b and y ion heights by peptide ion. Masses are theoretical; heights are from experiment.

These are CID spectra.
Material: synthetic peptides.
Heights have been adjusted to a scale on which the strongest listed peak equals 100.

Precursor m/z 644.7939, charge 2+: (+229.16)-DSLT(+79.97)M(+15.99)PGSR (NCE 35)
345.197 5 b1
416.225 18 y4
432.229 1 b2
545.313 3 b3
563.261 100 y5
726.327 2 b4
873.363 3 b5
944.391 2 y8

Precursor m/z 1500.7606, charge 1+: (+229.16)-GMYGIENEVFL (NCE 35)
581.295 8 b3
638.317 12 b4
751.401 17 b5
880.444 26 b6
994.487 18 b7
1083.536 1 y9
1123.529 82 b8
1222.598 100 b9
1369.666 67 b10

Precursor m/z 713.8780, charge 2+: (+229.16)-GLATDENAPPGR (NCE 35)
287.192 7 b1
329.193 2 y3
400.276 13 b2
426.246 31 y4
471.313 13 b3
497.283 9 y5
572.361 7 b4
611.326 29 y6
687.387 100 b5
740.369 94 y7
816.430 18 b6
855.396 9 y8
930.473 25 b7
956.443 14 y9
1001.510 63 b8
1027.480 17 y10
1098.563 3 b9
1140.564 6 y11
1252.637 8 b11

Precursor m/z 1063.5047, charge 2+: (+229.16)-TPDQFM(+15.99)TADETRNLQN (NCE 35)
331.218 14 b1
543.298 100 b3
644.347 9 y5
671.356 23 b4
728.330 18 y12^2+
745.395 41 y6
818.425 14 b5
819.885 9 b12^2+
874.438 68 y7
876.907 5 b13^2+
898.399 14 y15^2+
933.449 18 b14^2+
965.460 32 b6
989.465 18 y8
997.478 41 b15^2+
1137.545 9 b8
1161.549 5 y10
1252.572 45 b9
1381.614 23 b10
1455.653 5 y12
1583.712 27 y13
1795.792 18 y15

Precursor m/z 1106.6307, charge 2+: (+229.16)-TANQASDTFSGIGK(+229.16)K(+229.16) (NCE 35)
331.218 2 b1
376.276 10 y1
402.255 4 b2
516.298 7 b3
644.357 15 b4
648.408 12 y8^2+
705.922 2 y9^2+
715.394 14 b5
733.534 10 y2
749.438 3 y10^2+
784.956 1 y11^2+
790.555 37 y3
802.426 4 b6
903.639 8 y4
906.007 9 y13^2+
917.453 99 b7
918.996 25 b14^2+
941.525 16 y14^2+
960.661 19 y5
1018.500 14 b8
1047.693 26 y6
1165.569 7 b9
1194.761 12 y7
1252.601 10 b10
1295.809 100 y8
1309.622 9 b11
1410.836 8 y9
1422.706 25 b12
1479.728 7 b13
1497.868 25 y10
1568.905 14 y11
1696.963 5 y12
1811.006 6 y13
1836.986 9 b14
1882.043 4 y14

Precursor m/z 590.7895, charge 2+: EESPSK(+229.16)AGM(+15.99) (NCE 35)
223.075 20 y2
294.112 10 y3
418.231 100 y6^2+
443.177 20 b4
444.237 10 b6^2+
461.747 80 y7^2+
508.267 90 b8^2+
526.268 70 y8^2+
530.209 10 b5
651.370 10 y4
738.402 10 y5
835.455 10 y6
887.467 10 b6
958.504 10 b7
1015.526 20 b8

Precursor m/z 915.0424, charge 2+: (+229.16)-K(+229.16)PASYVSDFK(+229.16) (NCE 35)
376.276 7 y1
503.310 2 b5^2+
523.344 70 y2
587.428 68 b1
621.832 1 y9^2+
638.371 5 y3
653.874 7 b8^2+
725.403 10 y4
727.408 3 b9^2+
755.518 3 b3
824.472 7 y5
842.550 3 b4
987.535 4 y6
1005.613 5 b5
1074.567 5 y7
1104.682 7 b6
1191.714 5 b7
1242.657 100 y9
1306.741 76 b8
1453.809 6 b9

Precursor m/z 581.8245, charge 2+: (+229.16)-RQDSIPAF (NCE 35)
166.086 2 y1
237.123 5 y2
334.176 50 y3
358.698 22 b4^2+
386.271 9 b1
415.240 33 b5^2+
447.260 4 y4
463.766 45 b6^2+
499.285 100 b7^2+
514.330 4 b2
534.292 7 y5
629.357 33 b3
649.319 1 y6
716.389 12 b4
829.473 70 b5
997.563 4 b7

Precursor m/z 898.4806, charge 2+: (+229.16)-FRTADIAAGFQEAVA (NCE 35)
533.340 1 b2
538.309 1 b8^2+
566.819 3 b9^2+
640.353 4 b10^2+
704.383 16 b11^2+
705.424 2 b4
768.904 54 b12^2+
792.389 1 y8
804.423 100 b13^2+
820.451 17 b5
853.957 59 b14^2+
863.426 2 y9
933.536 4 b6
976.510 2 y10
1004.573 5 b7
1075.610 6 b8
1132.631 3 b9
1279.700 5 b10
1407.758 2 b11
1607.838 1 b13

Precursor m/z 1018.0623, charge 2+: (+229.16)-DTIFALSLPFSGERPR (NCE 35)
345.197 3 b1
428.273 4 y3
446.245 4 b2
473.249 1 y8^2+
559.329 7 b3
614.337 1 y5
701.369 2 y6
706.397 10 b4
738.902 2 y13^2+
777.434 13 b5
795.444 3 y14^2+
845.967 100 y15^2+
848.437 1 y7
882.480 3 b14^2+
890.518 12 b6
931.006 7 b15^2+
945.490 12 y8
977.551 10 b7
1058.574 3 y9
1090.635 4 b8
1145.606 5 y10
1258.690 3 y11
1329.727 2 y12
1334.756 1 b10
1476.796 2 y13
1607.852 3 b13
1690.927 1 y15
1763.953 2 b14
1861.006 1 b15